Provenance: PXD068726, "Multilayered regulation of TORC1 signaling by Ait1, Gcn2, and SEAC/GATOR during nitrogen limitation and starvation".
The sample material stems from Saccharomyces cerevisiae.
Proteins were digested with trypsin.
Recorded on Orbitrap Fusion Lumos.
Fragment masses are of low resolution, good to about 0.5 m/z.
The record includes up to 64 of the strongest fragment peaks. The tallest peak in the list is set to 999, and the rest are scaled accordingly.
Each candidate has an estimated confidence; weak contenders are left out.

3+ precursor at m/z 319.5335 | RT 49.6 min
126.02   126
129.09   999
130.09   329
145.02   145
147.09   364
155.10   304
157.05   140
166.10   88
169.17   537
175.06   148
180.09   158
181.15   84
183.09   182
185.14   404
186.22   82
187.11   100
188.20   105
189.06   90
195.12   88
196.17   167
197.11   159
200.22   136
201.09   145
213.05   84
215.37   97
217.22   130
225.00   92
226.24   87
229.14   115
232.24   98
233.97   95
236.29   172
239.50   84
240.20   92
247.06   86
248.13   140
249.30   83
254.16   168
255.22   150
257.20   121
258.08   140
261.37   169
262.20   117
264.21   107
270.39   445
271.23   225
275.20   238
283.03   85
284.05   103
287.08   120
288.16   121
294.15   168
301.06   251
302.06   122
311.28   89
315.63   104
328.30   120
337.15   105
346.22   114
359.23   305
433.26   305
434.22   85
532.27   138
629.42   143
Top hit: VLDPVSAKK
Probability: 99%
Elemental formula: C43H77N11O13
Calculated monoisotopic mass: 955.5702 Da
Error: +8.8 ppm
Share of listed intensity explained: 29%
Cleavages seen: 6 of 8
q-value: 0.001
Protein match: Transaldolase (TAL1, P15019)
Position in protein: 274-282
Measured neutral mass: 955.579 Da
Residues whose order the peaks leave open: V1-D3
Peak identities:
y1-H2O	129.09
a2	185.14
y1	147.09
y4	433.26
y2	275.20
y6	629.42
y5	532.27
y4^2	217.22
b3 or y3-H2O	328.30
y3	346.22
y4 13C	434.22
b2 or b4^2	213.05